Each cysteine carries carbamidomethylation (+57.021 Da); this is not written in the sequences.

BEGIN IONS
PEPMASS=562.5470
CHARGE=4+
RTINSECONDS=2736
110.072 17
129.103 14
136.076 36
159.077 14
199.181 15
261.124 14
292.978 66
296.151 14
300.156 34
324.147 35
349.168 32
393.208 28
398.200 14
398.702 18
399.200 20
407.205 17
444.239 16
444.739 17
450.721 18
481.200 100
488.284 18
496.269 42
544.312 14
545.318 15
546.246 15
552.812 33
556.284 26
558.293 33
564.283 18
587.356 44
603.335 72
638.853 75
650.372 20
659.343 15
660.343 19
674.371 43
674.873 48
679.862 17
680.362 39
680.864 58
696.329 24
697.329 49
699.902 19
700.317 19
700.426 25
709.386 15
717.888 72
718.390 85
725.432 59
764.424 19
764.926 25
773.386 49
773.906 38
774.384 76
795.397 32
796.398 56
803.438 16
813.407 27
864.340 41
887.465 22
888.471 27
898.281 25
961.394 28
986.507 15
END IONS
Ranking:
* GSRNMPGLSAATLASLGGTSSRR (0.90)
Formula: C90H159N33O32S
Monoisotopic mass: 2246.1550 Da
Matched intensity: 31%
Protein's organism: Homo sapiens
Measured neutral mass: 2246.159 Da
Fragment matches: 496.269: y10++, 552.812: y11++, 603.335: y12++, 638.853: y13++, 674.371: y14++, 717.888: y15++, 546.246: b5, 700.317: b7, 813.407: b8, 407.205: b8++, 450.721: b9++, 795.397: b8-H2O, 398.200: b8-H2O++, 558.293: p-NH3++++, 674.873: y14++ 13C, 718.390: y15++ 13C

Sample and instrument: Sample source (organism): Homo sapiens. The sample was digested using trypsin. Ion dissociation was performed by HCD.